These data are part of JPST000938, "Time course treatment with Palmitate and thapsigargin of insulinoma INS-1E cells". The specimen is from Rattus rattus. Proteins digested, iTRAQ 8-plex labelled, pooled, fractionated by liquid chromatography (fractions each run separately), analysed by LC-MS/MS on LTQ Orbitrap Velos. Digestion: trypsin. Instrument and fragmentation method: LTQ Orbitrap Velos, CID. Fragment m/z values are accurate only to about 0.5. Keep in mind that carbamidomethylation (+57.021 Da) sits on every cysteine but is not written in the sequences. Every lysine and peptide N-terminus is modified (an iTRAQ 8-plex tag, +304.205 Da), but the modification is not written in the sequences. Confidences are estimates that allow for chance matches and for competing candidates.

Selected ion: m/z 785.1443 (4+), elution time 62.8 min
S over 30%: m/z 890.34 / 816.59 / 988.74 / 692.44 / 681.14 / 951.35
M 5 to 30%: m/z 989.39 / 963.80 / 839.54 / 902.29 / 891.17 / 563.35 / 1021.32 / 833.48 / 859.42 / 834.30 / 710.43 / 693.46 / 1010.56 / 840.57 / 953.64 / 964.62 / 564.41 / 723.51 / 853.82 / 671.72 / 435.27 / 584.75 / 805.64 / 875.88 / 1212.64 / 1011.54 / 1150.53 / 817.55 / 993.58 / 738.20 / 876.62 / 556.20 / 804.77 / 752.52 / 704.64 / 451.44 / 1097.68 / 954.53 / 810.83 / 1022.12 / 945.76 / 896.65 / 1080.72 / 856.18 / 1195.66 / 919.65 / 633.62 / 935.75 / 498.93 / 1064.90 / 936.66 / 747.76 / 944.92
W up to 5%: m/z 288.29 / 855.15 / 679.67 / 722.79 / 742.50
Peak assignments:
y2	288.29
y3	435.27
y4	563.35
y5	692.44
y6	839.54
y7	953.64
y8	1010.56
y9	1097.68
y10	1212.64
b4	817.55
b7 2+	584.75
b12 2+	833.48
b13 2+	890.34
b14 2+	963.80
b15 2+	1021.32
b15 3+	681.14
b16 3+	710.43
b20 3+	859.42
b23 3+	988.74
y8-NH3	993.58
y10-NH3	1195.66
y4 13C	564.41
y5 13C	693.46
y6 13C	840.57
y8 13C	1011.54
Match: FHLDLTHPVEDGIFDSGNFEQFLR
Estimated probability: 0.99
Modifications: only the fixed ones
Elemental formula: C137[13C]7H209N36[15N]O42
Error: -2.6 ppm
Share of listed intensity explained: 55%
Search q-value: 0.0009
Measured neutral mass: 3136.548 Da
Residues the ladder does not order: F1-D4, L5-H7, P8-G12